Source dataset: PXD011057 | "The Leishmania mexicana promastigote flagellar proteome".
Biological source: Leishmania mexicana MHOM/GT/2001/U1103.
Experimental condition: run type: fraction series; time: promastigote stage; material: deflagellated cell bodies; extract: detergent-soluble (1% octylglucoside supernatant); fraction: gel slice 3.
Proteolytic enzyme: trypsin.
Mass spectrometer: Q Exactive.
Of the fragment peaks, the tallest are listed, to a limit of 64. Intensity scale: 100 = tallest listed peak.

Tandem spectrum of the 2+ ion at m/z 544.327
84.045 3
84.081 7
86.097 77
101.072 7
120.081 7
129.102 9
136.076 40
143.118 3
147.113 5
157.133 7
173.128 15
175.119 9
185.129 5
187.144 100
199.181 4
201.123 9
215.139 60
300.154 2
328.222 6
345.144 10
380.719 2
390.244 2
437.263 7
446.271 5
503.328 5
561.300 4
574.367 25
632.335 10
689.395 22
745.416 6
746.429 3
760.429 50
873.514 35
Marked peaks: 187.144 [a2]; 86.097 [imm(L/I)]; 215.139 [b2]; 760.429 [y7]; 873.514 [y8]; 574.367 [y5]; 689.395 [y6]; 173.128 [int LS-CO]; 129.102 [y1-H2O]; 201.123 [int LS]; 84.081 [imm(K-NH3)]; 157.133 [int IA-CO]; 437.263 [y8^2]; 328.222 [b3]; 147.113 [y1]; 185.129 [int IA]; 503.328 [y4]; 390.244 [y3]; 300.154 [int IAD]; 380.719 [y7^2]
Candidates: {"TLIADALSRK": 0.99}
Chemical formula: C47H86N14O15 | Matched intensity: 80% | Backbone bonds with an ion: 7 of 9 | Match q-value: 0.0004 | Protein match: NAD-specific glutamate dehydrogenase (LMXM_15_1010, E9AQA0) | Protein positions: 917-926